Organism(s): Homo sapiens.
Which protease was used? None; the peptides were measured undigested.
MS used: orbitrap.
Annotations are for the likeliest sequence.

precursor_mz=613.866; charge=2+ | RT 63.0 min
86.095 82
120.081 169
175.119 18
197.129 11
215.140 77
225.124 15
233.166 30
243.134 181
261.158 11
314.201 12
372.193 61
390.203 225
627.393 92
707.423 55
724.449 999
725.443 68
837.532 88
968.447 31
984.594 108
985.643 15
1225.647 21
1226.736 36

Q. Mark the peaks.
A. y1 (175.119) | y5 (627.393) | y5++ (314.201) | y6 (724.449) | y7 (837.532) | y8 (984.594) | b2 (243.134) | b3 (390.203) | y6-NH3 (707.423) | b2-H2O (225.124) | b3-H2O (372.193) | a2 (215.140) | int LF-CO (233.166) | int LF (261.158) | L/I immonium (86.095) | F immonium (120.081)

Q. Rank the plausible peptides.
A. ELFIPPKINR (very strong, 99%)

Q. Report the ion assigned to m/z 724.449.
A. The ion observed at m/z 724.449 is y6. It represents the last 6 residues (PPKINR), charge 1+.

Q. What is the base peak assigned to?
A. m/z 724.449 is assigned as y6, that is, the last 6 residues (PPKINR), charge 1+.

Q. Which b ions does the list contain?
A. b2 and b3.

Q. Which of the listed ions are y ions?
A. y1, y5, y6, y7 and y8.